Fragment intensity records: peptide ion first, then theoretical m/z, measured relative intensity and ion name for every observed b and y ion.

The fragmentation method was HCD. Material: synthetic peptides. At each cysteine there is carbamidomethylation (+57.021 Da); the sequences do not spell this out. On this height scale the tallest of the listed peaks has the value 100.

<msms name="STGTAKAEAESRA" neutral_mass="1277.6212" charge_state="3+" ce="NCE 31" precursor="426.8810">
<masses>189.087 333.188 431.225 462.231 466.743 517.267 533.268 545.778 546.288 596.302 662.310 733.348 861.442 932.480</masses>
<heights>31.0 34.0 32.0 20.0 20.0 16.0 38.0 100.0 52.0 13.0 40.0 81.0 14.0 6.0</heights>
<ann>"b2" "y3" "y8²⁺" "y4" "y9²⁺" "y10²⁺" "y5" "y11²⁺" "b6" "y12²⁺" "y6" "y7" "y8" "y9"</ann>
</msms>

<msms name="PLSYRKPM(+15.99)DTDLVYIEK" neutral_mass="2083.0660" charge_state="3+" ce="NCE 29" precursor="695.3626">
<masses>147.113 211.144 276.155 298.176 389.239 552.303 552.779 651.371 660.816 717.358 734.374 745.436 764.455 766.893 812.424 848.424 893.956 904.966 937.472 969.487 980.530 994.014</masses>
<heights>64.7 41.2 47.1 11.8 17.7 23.5 11.8 11.8 23.5 35.3 5.9 11.8 11.8 70.6 5.9 58.8 5.9 11.8 100.0 11.8 5.9 29.4</heights>
<ann>"y1" "b2" "y2" "b3" "y3" "y4" "b9²⁺" "y5" "b11²⁺" "b12²⁺" "y12²⁺" "b6" "y6" "b13²⁺" "y13²⁺" "b14²⁺" "y14²⁺" "b15²⁺" "y15²⁺" "b16²⁺" "y8" "y16²⁺"</ann>
</msms>

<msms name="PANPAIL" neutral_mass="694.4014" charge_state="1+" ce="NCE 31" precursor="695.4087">
<masses>169.097 245.186 283.140 380.193 413.276 451.230 527.319 564.314</masses>
<heights>37.0 10.0 100.0 18.0 45.0 73.0 5.0 39.0</heights>
<ann>"b2" "y2" "b3" "b4" "y4" "b5" "y5" "b6"</ann>
</msms>

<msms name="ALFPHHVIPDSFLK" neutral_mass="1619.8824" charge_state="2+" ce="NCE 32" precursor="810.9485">
<masses>147.113 185.128 260.197 332.197 407.265 494.297 528.298 566.309 596.827 607.819 609.324 645.354 703.367 706.377 718.888 775.430 802.436 819.461 915.520 918.529 1055.588 1127.600 1192.647 1214.632 1289.700 1361.700 1474.784</masses>
<heights>54.0 31.0 45.0 13.0 10.0 48.0 32.0 22.0 45.0 10.0 4.0 68.0 27.0 100.0 10.0 4.0 43.0 37.0 75.0 39.0 61.0 16.0 12.0 8.0 18.0 20.0 9.0</heights>
<ann>"y1" "b2" "y2" "b3" "y3" "y4" "y9²⁺" "b5" "y10²⁺" "b11²⁺" "y5" "y11²⁺" "b6" "y6" "y12²⁺" "y13²⁺" "b7" "y7" "b8" "y8" "y9" "b10" "y10" "b11" "y11" "b12" "b13"</ann>
</msms>

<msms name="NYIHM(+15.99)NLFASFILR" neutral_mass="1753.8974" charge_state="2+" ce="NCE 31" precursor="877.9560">
<masses>175.119 278.114 288.203 391.198 401.287 528.257 548.355 614.331 635.388 675.292 682.861 706.425 739.403 789.335 820.935 853.493 902.419 966.577 1049.487 1080.620 1227.655 1364.714 1477.798</masses>
<heights>32.2 76.2 15.5 48.8 11.9 44.0 8.3 2.4 21.4 9.5 100.0 28.6 25.0 3.6 4.8 66.7 13.1 27.4 3.6 81.0 40.5 34.5 4.8</heights>
<ann>"y1" "b2" "y2" "b3" "y3" "b4" "y4" "y10²⁺" "y5" "b5" "y11²⁺" "y6" "y12²⁺" "b6" "y13²⁺" "y7" "b7" "y8" "b8" "y9" "y10" "y11" "y12"</ann>
</msms>

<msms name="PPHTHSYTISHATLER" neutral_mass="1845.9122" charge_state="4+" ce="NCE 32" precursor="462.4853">
<masses>175.119 195.113 274.129 285.643 304.162 329.159 363.698 407.214 410.690 417.246 420.204 433.219 461.214 463.756 472.241 514.280 517.756 518.293 551.609 561.272 570.278 583.960 589.330 595.812 639.328 665.320 707.857 726.389 758.381 772.386 813.421 826.911 921.421 926.505 1027.553 1277.648</masses>
<heights>49.0 10.0 3.0 12.0 9.0 8.0 35.0 28.0 6.0 25.0 8.0 6.0 15.0 12.0 11.0 33.0 6.0 89.0 19.0 10.0 10.0 23.0 100.0 15.0 27.0 3.0 15.0 29.0 14.0 13.0 42.0 4.0 5.0 10.0 7.0 8.0</heights>
<ann>"y1" "b2" "b7³⁺" "b5²⁺" "y2" "b6²⁺" "y6²⁺" "y7²⁺" "b7²⁺" "y3" "b11³⁺" "b4" "b8²⁺" "y8²⁺" "y12³⁺" "y9²⁺" "b9²⁺" "y4" "y14³⁺" "b10²⁺" "b5" "y15³⁺" "y5" "y10²⁺" "y11²⁺" "b12²⁺" "y12²⁺" "y6" "y13²⁺" "b14²⁺" "y7" "y14²⁺" "b8" "y8" "y9" "y11"</ann>
</msms>

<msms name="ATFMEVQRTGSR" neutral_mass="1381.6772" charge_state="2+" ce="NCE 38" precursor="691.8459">
<masses>173.092 175.119 262.151 319.172 320.160 352.694 402.228 420.220 451.201 466.749 532.269 532.763 576.321 580.244 605.803 656.327 679.312 704.380 803.448 932.491 963.472 1063.531 1064.519 1121.541 1208.573 1210.600</masses>
<heights>48.3 100.0 8.6 29.3 43.1 10.3 62.1 58.6 15.5 10.3 22.4 10.3 6.9 19.0 50.0 34.5 6.9 10.3 12.1 10.3 12.1 6.9 5.2 6.9 17.2 5.2</heights>
<ann>"b2" "y1" "y2" "y3" "b3" "y6²⁺" "y7²⁺" "y4" "b4" "y8²⁺" "y9²⁺" "b9²⁺" "y5" "b5" "y10²⁺" "y11²⁺" "b6" "y6" "y7" "y8" "b8" "y9" "b9" "b10" "b11" "y10"</ann>
</msms>

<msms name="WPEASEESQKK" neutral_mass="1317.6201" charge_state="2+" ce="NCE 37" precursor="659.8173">
<masses>147.113 275.208 284.139 403.266 413.182 490.298 566.778 619.341 748.384 835.416 906.453 1035.495 1132.548</masses>
<heights>24.6 31.9 7.2 8.7 15.9 29.0 73.9 26.1 17.4 52.2 100.0 55.1 82.6</heights>
<ann>"y1" "y2" "b2" "y3" "b3" "y4" "y10²⁺" "y5" "y6" "y7" "y8" "y9" "y10"</ann>
</msms>

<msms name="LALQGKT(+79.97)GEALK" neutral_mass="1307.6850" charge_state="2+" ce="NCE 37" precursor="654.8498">
<masses>147.113 185.128 260.197 298.213 331.234 517.298 562.789 598.308 611.388 883.428 1124.571</masses>
<heights>86.0 100.0 27.0 19.0 27.0 48.0 11.0 7.0 6.0 32.0 6.0</heights>
<ann>"y1" "b2" "y2" "b3" "y3" "y5" "y10²⁺" "y11²⁺" "b6" "y8" "y10"</ann>
</msms>

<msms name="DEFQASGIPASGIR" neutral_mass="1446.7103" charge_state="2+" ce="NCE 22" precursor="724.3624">
<masses>175.119 245.077 345.224 392.145 432.257 503.294 520.204 528.793 591.241 600.346 602.328 678.273 713.430 735.294 770.452 848.378 857.484 928.521 1056.580</masses>
<heights>2.0 12.0 2.0 11.0 3.0 1.0 13.0 8.0 23.0 100.0 15.0 9.0 7.0 7.0 28.0 28.0 41.0 32.0 6.0</heights>
<ann>"y1" "b2" "y3" "b3" "y4" "y5" "b4" "y11²⁺" "b5" "y6" "y12²⁺" "b6" "y7" "b7" "y8" "b8" "y9" "y10" "y11"</ann>
</msms>

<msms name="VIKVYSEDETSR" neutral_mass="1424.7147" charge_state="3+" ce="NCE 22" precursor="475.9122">
<masses>175.119 213.160 262.151 304.138 341.255 345.713 363.199 368.659 410.234 412.175 440.323 467.748 492.241 493.707 532.269 603.386 607.288 663.830 690.419 736.311 819.461 823.343 934.488 986.406 1085.475</masses>
<heights>1.0 13.0 5.0 6.0 1.0 1.0 20.0 1.0 5.0 3.0 2.0 5.0 15.0 2.0 2.0 4.0 100.0 34.0 4.0 5.0 3.0 4.0 4.0 4.0 3.0</heights>
<ann>"y1" "b2" "y2" "y5²⁺" "b3" "b6²⁺" "y3" "y6²⁺" "b7²⁺" "y7²⁺" "b4" "b8²⁺" "y4" "y8²⁺" "b9²⁺" "b5" "y10²⁺" "y11²⁺" "b6" "y6" "b7" "y7" "b8" "y8" "y9"</ann>
</msms>

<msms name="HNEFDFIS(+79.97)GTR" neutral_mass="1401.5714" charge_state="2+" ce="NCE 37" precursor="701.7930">
<masses>175.119 252.109 276.167 333.188 381.152 643.247 790.315</masses>
<heights>45.0 100.0 8.0 23.0 25.0 18.0 7.0</heights>
<ann>"y1" "b2" "y2" "y3" "b3" "b5" "b6"</ann>
</msms>

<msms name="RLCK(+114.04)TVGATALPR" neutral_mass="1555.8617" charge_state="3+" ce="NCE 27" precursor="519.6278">
<masses>175.119 270.192 272.172 279.174 336.684 385.256 387.208 392.737 430.223 436.742 443.261 456.293 465.253 500.771 551.295 557.341 564.330 586.814 628.378 672.361 685.399 773.409 784.468 872.477 885.515 929.499 1000.536</masses>
<heights>1.0 3.0 6.0 4.0 3.0 9.0 11.0 1.0 13.0 13.0 3.0 19.0 3.0 6.0 3.0 31.0 1.0 1.0 17.0 10.0 100.0 10.0 11.0 5.0 3.0 2.0 2.0</heights>
<ann>"y1" "b2" "y2" "y5²⁺" "b4²⁺" "y3" "b5²⁺" "y8²⁺" "b3" "b6²⁺" "y9²⁺" "y4" "b7²⁺" "b8²⁺" "b9²⁺" "y5" "y10²⁺" "b10²⁺" "y6" "b4" "y7" "b5" "y8" "b6" "y9" "b7" "b8"</ann>
</msms>